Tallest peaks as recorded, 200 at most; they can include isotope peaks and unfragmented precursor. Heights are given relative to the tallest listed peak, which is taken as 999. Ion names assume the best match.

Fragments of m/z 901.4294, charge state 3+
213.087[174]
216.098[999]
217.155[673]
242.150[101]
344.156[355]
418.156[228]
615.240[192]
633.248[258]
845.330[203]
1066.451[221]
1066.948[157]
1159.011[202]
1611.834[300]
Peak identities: [(217.155, "y2"), (216.098, "b2"), (344.156, "b3"), (633.248, "b6"), (845.330, "b8"), (1066.451, "b19++"), (615.240, "b6-H2O"), (213.087, "int DP"), (242.150, "int AVA"), (418.156, "int QSSD"), (1066.948, "b19++ iso1")]
Possible sequences:
1. SQQSSDPDPNC[Carbamidomethyl]VDRPVEGYLAVAVV (highly likely, 90%)
Modifications: carbamidomethylation on C11 | Elemental formula: C114H180N32O42S | Monoisotopic mass: 2701.2654 Da | Mass error: +0.4 ppm | Bond coverage: 6 of 24 | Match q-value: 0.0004 | Precursor neutral mass: 2701.266 Da | Cleavage: one end was not made by the enzyme | Residues the ladder does not order: S1-Q2, S4-D6, P7-D8, P9-Y19, L20-A23

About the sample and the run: The sample analysed here came from Homo sapiens. Quantitative label-free proteomics of neutrophil extracellular trap (NET) proteins released by ultra-pure neutrophils stimulated with PMA (NOX2-dependent) or the calcium ionophore A23187 (NOX2-independent) for 4 h. These runs hold NETs from three healthy donors, each stimulated with both agonists; the wider study also compares rheumatoid arthritis and lupus neutrophils. Neutrophils in RPMI with 2% AB serum stimulated 4 h; NETs released by micrococcal nuclease, captured on Strataclean beads, on-bead trypsin digestion; nanoLC C18 1 h gradient, Q Exactive HF positive DDA top-10 HCD, label-free quantification. Conditions of this sample: material: neutrophil extracellular trap proteins (nuclease-released); treatment: PMA (phorbol 12-myristate 13-acetate); dose: 50 nM; time: 4 h stimulation; medium: RPMI 1640 with 2% human AB serum. enzyme=trypsin.